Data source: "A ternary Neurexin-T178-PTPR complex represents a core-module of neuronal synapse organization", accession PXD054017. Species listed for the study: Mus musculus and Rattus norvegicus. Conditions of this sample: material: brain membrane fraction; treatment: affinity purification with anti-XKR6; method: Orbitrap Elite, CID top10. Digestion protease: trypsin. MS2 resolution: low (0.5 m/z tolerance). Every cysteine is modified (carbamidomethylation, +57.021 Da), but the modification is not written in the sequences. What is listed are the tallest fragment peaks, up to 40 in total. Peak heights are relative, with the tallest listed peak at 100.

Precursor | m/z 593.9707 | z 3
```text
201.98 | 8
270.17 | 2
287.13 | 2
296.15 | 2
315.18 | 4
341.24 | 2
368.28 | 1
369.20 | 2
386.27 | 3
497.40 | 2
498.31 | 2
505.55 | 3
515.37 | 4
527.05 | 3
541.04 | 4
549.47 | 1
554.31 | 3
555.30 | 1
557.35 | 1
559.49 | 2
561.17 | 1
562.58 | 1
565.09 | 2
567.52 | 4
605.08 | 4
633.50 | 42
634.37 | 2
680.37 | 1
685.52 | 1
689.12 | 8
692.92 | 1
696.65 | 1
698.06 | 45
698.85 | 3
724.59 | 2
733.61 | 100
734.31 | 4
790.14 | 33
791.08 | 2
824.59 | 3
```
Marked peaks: b2 (201.98), b3 (315.18), b5-18 (497.40), y10(2+) (505.55), b5 (515.37), y11(2+) (541.04), b6-18 (554.31), b6-18 M+1 (555.30), y13(2+) (605.08), y14(2+) (633.50), y15(2+) (698.06), y16(2+) (733.61), y17(2+) (790.14), y8 (824.59)
Possible peptides:
1) SNIAEGGAAGQGAELHAVK: 99%
Calculated monoisotopic mass: 1778.8911 Da | Cleavages seen: 8 of 18 | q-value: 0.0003 | Protein match: Predicted gene, 51400 (Fkbp2, A0A494BAX7)